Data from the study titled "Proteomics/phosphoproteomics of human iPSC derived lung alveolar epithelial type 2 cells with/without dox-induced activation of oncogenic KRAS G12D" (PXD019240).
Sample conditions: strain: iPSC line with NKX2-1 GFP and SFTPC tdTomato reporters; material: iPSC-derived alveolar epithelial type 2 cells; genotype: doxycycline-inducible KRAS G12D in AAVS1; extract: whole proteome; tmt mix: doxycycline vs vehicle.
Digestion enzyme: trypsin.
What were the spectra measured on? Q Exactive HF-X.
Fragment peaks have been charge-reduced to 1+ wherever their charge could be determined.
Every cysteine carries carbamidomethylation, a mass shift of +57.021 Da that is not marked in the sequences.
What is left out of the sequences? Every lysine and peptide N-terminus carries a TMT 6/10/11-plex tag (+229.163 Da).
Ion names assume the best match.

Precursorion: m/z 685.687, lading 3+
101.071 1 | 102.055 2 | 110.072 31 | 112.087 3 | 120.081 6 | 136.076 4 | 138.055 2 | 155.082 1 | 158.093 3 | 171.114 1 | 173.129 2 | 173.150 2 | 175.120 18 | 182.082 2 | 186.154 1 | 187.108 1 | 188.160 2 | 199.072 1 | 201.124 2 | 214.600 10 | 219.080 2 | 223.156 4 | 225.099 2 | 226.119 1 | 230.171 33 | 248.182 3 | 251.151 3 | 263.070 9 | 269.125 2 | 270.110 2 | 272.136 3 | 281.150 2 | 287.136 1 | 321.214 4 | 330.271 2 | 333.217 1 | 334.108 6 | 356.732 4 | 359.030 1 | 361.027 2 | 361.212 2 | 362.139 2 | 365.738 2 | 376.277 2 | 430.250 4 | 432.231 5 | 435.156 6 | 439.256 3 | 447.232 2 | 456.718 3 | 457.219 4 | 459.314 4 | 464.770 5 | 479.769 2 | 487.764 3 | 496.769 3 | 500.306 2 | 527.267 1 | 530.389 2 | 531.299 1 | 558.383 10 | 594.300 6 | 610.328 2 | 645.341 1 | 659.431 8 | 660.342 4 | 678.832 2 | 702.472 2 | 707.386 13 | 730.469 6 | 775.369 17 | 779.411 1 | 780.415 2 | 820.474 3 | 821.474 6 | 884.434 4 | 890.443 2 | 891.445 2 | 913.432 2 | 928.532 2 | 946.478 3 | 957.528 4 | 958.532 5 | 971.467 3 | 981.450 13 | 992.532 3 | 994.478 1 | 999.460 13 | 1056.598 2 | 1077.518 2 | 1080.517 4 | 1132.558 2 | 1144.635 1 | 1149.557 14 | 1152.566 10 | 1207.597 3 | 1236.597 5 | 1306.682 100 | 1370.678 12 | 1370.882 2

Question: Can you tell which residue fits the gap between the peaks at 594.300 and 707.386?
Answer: Taking the difference yields 113.086, in agreement with leucine or isoleucine (L/I), residue mass 113.084.

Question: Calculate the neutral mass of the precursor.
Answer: 2054.039 Da, calculated as (m/z − 1.00728) × 3.

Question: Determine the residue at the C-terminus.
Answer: R, that is, arginine.

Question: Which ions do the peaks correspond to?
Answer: y1 +R = 175.120, y4 +SAN = 447.232, y5 +F = 594.300, y6 +L = 707.386, y7 +L = 820.474, y8 +H = 957.528, y9 +V = 1056.598, b2 +SD = 432.231, b3 +V = 531.299, b4 +E = 660.342, b5 +D = 775.369, b6^2 +H = 456.718, b7 +S = 999.460, y1-NH3 = 158.093, y2-NH3 = 272.136, b7-H2O = 981.450, b8-H2O = 1080.517, a7 = 971.467, imm. E = 102.055, imm. H = 110.072, imm. R-NH3 = 112.087, imm. F = 120.081, cleaved tag = 230.171, y8 M+1 = 958.532

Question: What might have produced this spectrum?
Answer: SDVEDHSVHLLFSANR 99%

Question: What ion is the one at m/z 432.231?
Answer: The peak at m/z 432.231 belongs to b2, i.e. the first 2 residues (SD), charge 1+.